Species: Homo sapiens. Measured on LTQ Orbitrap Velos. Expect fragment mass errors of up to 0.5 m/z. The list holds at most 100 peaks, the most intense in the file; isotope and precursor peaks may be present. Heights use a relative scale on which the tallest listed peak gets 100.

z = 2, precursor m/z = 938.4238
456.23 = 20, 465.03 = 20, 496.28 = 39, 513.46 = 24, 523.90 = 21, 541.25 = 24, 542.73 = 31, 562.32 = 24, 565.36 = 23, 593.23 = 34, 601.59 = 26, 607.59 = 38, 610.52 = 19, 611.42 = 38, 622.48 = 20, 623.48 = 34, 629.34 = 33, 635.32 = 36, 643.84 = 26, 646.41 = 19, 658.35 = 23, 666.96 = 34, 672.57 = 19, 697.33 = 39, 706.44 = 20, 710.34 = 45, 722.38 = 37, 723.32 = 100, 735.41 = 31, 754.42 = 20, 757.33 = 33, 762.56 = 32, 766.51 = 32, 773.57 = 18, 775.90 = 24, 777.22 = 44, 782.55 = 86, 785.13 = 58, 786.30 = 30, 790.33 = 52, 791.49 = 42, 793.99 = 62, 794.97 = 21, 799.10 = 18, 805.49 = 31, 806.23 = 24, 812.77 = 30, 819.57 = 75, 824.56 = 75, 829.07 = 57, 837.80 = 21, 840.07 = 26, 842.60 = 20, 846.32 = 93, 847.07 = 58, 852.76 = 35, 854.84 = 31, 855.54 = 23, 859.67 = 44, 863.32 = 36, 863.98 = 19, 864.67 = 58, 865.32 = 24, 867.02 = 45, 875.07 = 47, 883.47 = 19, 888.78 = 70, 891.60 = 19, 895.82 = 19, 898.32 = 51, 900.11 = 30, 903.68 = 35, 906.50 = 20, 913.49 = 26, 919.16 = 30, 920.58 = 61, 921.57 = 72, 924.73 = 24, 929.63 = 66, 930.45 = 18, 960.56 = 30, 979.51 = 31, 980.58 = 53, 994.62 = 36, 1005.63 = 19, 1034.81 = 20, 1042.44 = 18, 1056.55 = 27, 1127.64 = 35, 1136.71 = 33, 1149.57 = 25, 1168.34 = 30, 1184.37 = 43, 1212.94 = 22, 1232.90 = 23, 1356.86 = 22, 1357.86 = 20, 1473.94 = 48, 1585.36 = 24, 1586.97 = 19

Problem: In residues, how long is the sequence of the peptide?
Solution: A total of 20 residues.

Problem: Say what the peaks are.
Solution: 782.55 -> y7, 929.63 -> precursor-H2O 2+, 864.67 -> b11, 1473.94 -> b16, 979.51 -> b12, 1356.86 -> y13, 1212.94 -> y11, 837.80 -> b18 2+, 1357.86 -> y13 iso1, 1586.97 -> b17, 646.41 -> b9-H2O

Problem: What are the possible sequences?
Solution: GGGGSGM[Oxidation]GSSLDDEHILSAL (confidence 0.99)